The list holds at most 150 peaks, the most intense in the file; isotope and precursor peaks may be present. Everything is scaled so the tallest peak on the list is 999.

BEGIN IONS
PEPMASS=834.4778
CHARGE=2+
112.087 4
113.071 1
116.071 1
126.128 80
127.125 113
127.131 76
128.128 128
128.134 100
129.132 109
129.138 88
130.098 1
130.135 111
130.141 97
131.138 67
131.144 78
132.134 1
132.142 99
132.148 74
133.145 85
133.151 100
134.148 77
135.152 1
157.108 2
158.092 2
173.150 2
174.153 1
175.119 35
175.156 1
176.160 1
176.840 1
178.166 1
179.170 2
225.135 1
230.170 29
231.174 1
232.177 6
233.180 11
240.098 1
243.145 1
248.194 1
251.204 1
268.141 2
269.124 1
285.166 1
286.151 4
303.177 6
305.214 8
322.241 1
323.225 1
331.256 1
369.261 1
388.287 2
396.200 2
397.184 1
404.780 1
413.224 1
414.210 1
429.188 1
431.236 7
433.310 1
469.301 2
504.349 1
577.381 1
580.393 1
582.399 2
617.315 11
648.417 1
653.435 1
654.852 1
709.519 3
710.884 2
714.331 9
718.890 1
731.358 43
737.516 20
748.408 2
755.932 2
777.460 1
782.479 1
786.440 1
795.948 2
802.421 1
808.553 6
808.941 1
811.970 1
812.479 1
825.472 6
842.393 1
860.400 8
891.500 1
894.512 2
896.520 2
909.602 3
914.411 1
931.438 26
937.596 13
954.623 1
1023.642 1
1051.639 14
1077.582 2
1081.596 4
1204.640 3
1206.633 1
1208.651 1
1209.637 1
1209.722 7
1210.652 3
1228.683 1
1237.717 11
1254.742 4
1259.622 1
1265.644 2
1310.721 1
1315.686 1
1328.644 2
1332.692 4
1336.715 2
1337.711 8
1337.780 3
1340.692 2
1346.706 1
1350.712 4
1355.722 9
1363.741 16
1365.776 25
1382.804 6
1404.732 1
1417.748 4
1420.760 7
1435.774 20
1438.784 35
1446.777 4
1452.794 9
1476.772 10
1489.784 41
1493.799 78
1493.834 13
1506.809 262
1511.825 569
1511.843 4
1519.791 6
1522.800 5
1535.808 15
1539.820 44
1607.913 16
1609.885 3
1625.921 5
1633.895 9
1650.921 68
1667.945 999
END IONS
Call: (+304.21)-K(+304.21)AENWQQR
Estimated confidence: 0.90
Modified residues: a TMTpro tag on the N-terminus and a TMTpro tag on K1 | Theoretical neutral mass: 1666.9400 Da | Precursor error: +0.6 ppm | Share of listed intensity explained: 66% | Cleavages seen: 7 of 7 | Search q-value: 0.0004 | Organism: Python bivittatus | Measured neutral mass: 1666.941 Da | Order not shown by the fragments: none
Marked peaks: 112.09 immonium R-NH3, 126.13 tag reporter, 127.13 tag reporter, 127.13 tag reporter, 128.13 tag reporter, 128.13 tag reporter, 129.13 tag reporter, 129.14 tag reporter, 130.14 tag reporter, 130.14 tag reporter, 131.14 tag reporter, 131.14 tag reporter, 132.13 tag reporter, 132.14 tag reporter, 132.15 tag reporter, 133.15 tag reporter, 133.15 tag reporter, 134.15 tag reporter, 135.15 tag reporter, 157.11 y1-H2O, 158.09 y1-NH3, 175.12 y1, 285.17 y2-H2O, 286.15 y2-NH3, 303.18 y2, 305.21 whole tag, 413.22 y3-H2O, 414.21 y3-NH3, 431.24 y3, 617.32 y4, 709.52 a1, 714.33 y5-NH3, 731.36 y5, 737.52 b1, 808.55 b2, 825.47 precursor-H2O++, 842.39 y6-H2O, 860.40 y6, 909.60 a3, 914.41 y7-NH3, 931.44 y7, 937.60 b3, 1023.64 a4, 1051.64 b4, 1209.72 a5, 1237.72 b5, 1337.78 a6, 1365.78 b6, 1493.83 b7, 1667.95 precursor

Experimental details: The sample was prepared from Python bivittatus. The study asks how post-prandial cardiac hypertrophy in Burmese pythons regresses during fasting after a meal. Python ventricular tissue from several feeding timepoints (2 pythons per timepoint, 2 preparations per ventricle) was profiled by TMT-based proteomics alongside transcriptomics, and FoxO1 function was tested in cultured cardiomyocytes treated with post-fed python plasma. The sample: material: heart ventricle tissue; mixed: pooled feeding timepoints (TMT multiplex). Cleaved with trypsin. The mass spectrometer was Q Exactive HF-X. Fragment peaks have been charge-reduced to 1+ wherever their charge could be determined.